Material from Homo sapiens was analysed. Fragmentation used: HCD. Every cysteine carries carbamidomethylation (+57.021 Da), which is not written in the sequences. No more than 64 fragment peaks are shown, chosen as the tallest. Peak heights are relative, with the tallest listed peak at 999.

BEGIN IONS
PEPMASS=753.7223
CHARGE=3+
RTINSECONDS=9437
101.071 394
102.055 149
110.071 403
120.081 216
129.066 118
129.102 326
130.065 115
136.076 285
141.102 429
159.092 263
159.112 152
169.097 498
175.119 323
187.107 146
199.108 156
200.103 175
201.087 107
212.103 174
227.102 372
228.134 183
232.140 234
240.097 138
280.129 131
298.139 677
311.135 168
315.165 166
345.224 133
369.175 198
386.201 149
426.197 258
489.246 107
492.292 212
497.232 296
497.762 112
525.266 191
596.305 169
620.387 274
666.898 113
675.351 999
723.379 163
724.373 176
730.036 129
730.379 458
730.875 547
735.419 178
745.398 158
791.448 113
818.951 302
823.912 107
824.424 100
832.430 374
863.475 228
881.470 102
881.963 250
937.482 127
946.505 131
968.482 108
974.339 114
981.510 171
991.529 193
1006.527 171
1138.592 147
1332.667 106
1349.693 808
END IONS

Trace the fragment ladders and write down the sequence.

The precursor, m/z 753.7223 with charge state 3+, has neutral mass 2258.145 Da.

y series (read from the C-terminus; start 19.018, water plus a proton):
y1 175.119: +156.101 = R
y2 232.140: +57.021 = G
y3 345.224: +113.084 = L/I
y4 492.292: +147.068 = F
y5 620.387: +128.095 = K
y6 735.419: +115.032 = D
y7 863.475: +128.056 = Q
y8 991.529: +128.054 = Q
y9 1138.592: +147.063 = F
y11 1349.693: +211.101 = a gap that could be N + P
Whole peptide (MH+) minus the last y ion: 909.46 = a stretch that the mass alone does not identify

The b-ion series, read from the N-terminus, with a start of 1.007 (one proton):
b2 169.097: +168.090 = a gap that could be A + P
b3 298.139: +129.042 = E
b4 369.175: +71.036 = A
b5 497.232: +128.057 = Q
b6 596.305: +99.073 = V

Between the cleavages of b 596.305 and y 1349.693, by the precursor mass: 314.16 = a gap that could be K + W

Result: [168.090 Da]EAQV[314.16 Da][211.101 Da]FQQDKFLGR, incomplete where a mass is shown. L = Leu or Ile.

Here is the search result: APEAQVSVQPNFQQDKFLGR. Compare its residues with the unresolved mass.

- AP: calculated 168.090, observed 168.090
- SVQ: calculated 314.159, observed 314.16
- PN: calculated 211.096, observed 211.101
Its calculated mass is 2258.144 Da, and the precursor gives 2258.145.

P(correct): 99%
Fragment annotation: 675.351 is y11(2+) | 1349.693 is y11 | 298.139 is b3 | 730.875 is y12-H2O(2+) 13C | 169.097 is b2 | 730.379 is y12-H2O(2+) | 141.102 is a2 | 101.071 is immonium Q | 832.430 is y14(2+) | 227.102 is internal PE | 175.119 is y1 | 497.232 is b5 | 620.387 is y5 | 426.197 is internal PEAQ | 881.963 is y15(2+) | 232.140 is y2 | 863.475 is y7 | 120.081 is immonium F | 492.292 is y4 | 369.175 is b4 | 991.529 is y8 | 525.266 is internal PEAQV | 228.134 is internal QV | 735.419 is y6 | 200.103 is internal AQ | 212.103 is internal PN | 981.510 is y17(2+) | 596.305 is b6 | 315.165 is internal QVS | 199.108 is internal PE-CO | 159.112 is internal VS-CO | 102.055 is immonium E | 386.201 is internal AQVS | 1138.592 is y9 | 187.107 is internal VS | 345.224 is y3 | 280.129 is b3-H2O | 730.036 is y19(3+) | 937.482 is y16-NH3(2+) | 201.087 is internal EA | 823.912 is y14-NH3(2+) | 1332.667 is y11-NH3